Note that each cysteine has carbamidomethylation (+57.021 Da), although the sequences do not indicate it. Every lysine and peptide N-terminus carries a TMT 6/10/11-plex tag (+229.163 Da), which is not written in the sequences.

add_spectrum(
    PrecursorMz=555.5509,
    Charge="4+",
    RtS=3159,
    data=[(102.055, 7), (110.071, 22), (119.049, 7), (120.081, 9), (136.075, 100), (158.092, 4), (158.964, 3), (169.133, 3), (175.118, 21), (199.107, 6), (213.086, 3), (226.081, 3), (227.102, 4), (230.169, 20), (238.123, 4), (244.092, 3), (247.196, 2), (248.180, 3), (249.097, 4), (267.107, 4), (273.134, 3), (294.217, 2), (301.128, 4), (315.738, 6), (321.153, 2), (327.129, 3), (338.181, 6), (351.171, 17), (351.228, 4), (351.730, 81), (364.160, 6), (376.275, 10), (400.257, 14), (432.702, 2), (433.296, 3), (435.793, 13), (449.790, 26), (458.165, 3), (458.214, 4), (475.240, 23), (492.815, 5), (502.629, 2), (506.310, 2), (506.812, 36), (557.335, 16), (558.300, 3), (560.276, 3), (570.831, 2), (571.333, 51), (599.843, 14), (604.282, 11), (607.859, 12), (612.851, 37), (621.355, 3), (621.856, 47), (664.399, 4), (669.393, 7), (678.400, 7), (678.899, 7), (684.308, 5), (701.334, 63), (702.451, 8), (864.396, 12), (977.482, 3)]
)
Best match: KDPVNETLYPEHYR
Assignment confidence: almost certain
Modifications: only the fixed ones
Formula: C95[13C]8H157N23[15N]2O29
Error: -1.9 ppm
Protein's organism: Mus musculus
Observed mass: 2218.174 Da
Peak labels: {"imm. E": 102.055, "imm. H": 110.071, "imm. Y": 136.075, "y1-NH3": 158.092, "y1": 175.118, "internal PE-CO": 199.107, "internal DP": 213.086, "internal NE-H2O": 226.081, "internal PE": 227.102, "intact tag": 230.169, "y3^2": 238.123, "internal NE": 244.092, "internal EH-H2O": 249.097, "internal EH": 267.107, "internal HY-CO": 273.134, "b1^2": 294.217, "internal HY": 301.128, "y2-NH3": 321.153, "y2": 338.181, "y5^2": 351.171, "b2^2": 351.730, "internal PEH": 364.160, "b3^2": 400.257, "y6^2": 432.702, "b4^2": 449.790, "y3-NH3": 458.214, "y3": 475.240, "b5^2": 506.812, "b6^2": 571.333, "y4": 604.282, "b7-H2O^2": 612.851, "b7^2": 621.856, "b8-H2O^2": 669.393, "b8^2": 678.400, "b8^2+i": 678.899, "y5-NH3": 684.308, "y5": 701.334, "b2": 702.451, "y6": 864.396, "y7": 977.482}

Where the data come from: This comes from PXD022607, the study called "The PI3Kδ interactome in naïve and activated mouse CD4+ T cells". The biological material was derived from Mus musculus. Recorded for this sample: material: CD4+ T cell blasts; extract: streptavidin affinity purification; mixed: p110δ-AviTag vs control pull-down, unstimulated vs TCR-stimulated. Peptides were generated by digestion with trypsin. These are HCD spectra acquired on Q Exactive Plus.